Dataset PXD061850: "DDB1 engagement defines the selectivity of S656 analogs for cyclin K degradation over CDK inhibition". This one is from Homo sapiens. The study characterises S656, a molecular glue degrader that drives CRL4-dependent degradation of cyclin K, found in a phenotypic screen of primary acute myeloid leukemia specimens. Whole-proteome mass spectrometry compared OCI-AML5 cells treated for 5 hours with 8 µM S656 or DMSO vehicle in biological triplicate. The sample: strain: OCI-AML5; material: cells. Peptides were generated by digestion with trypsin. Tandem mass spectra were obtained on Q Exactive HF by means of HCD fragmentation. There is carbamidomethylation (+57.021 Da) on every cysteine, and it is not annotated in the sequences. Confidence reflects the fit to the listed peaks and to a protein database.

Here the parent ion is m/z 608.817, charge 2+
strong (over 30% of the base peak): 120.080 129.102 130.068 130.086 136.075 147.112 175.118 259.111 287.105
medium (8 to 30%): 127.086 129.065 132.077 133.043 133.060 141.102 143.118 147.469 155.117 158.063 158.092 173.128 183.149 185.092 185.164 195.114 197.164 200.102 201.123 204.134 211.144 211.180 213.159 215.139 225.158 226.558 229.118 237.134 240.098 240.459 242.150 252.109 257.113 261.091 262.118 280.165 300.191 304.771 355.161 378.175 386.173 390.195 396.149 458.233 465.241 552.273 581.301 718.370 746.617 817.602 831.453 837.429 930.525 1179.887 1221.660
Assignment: [Delta:H(2)C(2)]-MEVISLQNEK (85%)
PTMs: an acetaldehyde adduct on the N-terminus
Bond coverage: 6 of 9
Observed mass: 1215.619 Da
Stretches of unproven order: S5-Q7, N8-E9
Peak assignments:
y1	147.112
y3	390.195
y6	718.370
y7	831.453
y8	930.525
b1	158.063
b2	287.105
b3	386.173
y1-H2O	129.102
y1-NH3	130.086
a1	130.068
a2	259.111
int. VIS	300.191